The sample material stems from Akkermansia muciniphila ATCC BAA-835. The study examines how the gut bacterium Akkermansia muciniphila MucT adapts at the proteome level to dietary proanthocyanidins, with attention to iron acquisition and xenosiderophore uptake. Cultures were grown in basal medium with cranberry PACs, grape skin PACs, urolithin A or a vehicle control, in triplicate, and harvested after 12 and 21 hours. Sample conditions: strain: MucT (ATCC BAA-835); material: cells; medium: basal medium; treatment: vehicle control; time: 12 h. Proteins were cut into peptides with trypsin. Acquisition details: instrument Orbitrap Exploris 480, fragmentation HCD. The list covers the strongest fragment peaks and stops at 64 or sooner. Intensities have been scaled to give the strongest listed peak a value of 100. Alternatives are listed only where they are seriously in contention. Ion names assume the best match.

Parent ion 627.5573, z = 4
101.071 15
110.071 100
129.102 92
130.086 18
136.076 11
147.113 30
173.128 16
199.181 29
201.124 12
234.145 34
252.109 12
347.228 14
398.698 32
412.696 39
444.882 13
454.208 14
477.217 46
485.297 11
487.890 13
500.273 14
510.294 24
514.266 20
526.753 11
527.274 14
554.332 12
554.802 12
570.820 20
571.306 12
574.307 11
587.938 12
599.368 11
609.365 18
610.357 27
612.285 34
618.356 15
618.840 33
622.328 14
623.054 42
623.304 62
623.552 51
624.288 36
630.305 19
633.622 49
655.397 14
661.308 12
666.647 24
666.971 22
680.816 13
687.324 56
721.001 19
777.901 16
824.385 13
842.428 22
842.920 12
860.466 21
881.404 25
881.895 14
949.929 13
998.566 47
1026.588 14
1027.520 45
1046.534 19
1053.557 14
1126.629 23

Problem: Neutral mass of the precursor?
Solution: From (m/z − 1.00728) × 4 we get 2506.200 Da.

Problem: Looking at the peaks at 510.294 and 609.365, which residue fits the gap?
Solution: The two peaks differ by 99.071; this matches valine (V), residue mass 99.068.

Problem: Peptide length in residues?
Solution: 21 residues.

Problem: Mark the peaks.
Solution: H immonium = 110.07, y1-H2O = 129.10, y1-NH3 = 130.09, Y immonium = 136.08, y1 = 147.11, internal LS-CO = 173.13, internal LS = 201.12, y2 = 234.15, internal NH = 252.11, y3 = 347.23, b7^2+ = 412.70, b12^3+ = 454.21, b8^2+ = 477.22, b13^3+ = 487.89, y4 = 510.29, b9^2+ = 526.75, y9^2+ = 574.31, b15^3+ = 587.94, y5 = 609.37, b11^2+ = 612.29, precursor-H2O^4+ = 623.05, precursor-NH3^4+ = 623.30, precursor-NH3^4+ M+1 = 623.55, b5 = 630.31, b16^3+ = 633.62, b17^3+ = 666.65, b12^2+ = 680.82, b6 = 687.32, b18^3+ = 721.00, y13^2+ = 777.90, b7 = 824.39, y14^2+ = 842.43, y7 = 860.47, b15^2+ = 881.40, b16^2+ = 949.93, y8 = 1046.53

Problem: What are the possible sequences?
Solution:
- RMVNEGHEVGNHTWNHVYLSK - 0.99

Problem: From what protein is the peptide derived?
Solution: Polysaccharide deacetylase (Amuc_1500, B2UL49), residues 136 to 156.